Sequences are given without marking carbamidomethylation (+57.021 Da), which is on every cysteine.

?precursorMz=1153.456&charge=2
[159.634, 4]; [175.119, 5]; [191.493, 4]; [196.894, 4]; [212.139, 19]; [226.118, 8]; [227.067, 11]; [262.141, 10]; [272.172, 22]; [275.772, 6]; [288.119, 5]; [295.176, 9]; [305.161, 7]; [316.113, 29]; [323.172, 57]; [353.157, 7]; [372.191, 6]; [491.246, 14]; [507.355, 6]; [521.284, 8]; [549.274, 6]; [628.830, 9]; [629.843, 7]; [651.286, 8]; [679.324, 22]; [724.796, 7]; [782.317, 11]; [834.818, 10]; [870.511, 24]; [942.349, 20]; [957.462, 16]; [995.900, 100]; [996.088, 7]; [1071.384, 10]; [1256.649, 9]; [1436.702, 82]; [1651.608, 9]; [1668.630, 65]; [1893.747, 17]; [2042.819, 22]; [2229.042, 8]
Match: (+42.01)-SDAPPQPENEQECMCTQDK
Estimated confidence: 99%
Other possibilities: none in contention
Mods: acetylation on the N-terminus | Theoretical neutral mass: 2304.8933 Da
Labelled peaks:
226.12	internal PQ
227.07	b2-H2O
262.14	y2
288.12	a3
316.11	b3
323.17	internal PPQ
372.19	y3-H2O
491.25	y4
782.32	y6
834.82	y13²⁺
942.35	y7
995.90	y16²⁺
1071.38	y8
1651.61	y13-NH3
1668.63	y13
1893.75	y15

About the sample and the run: The protein sample was treated with trypsin for digestion. Dissociation method: HCD.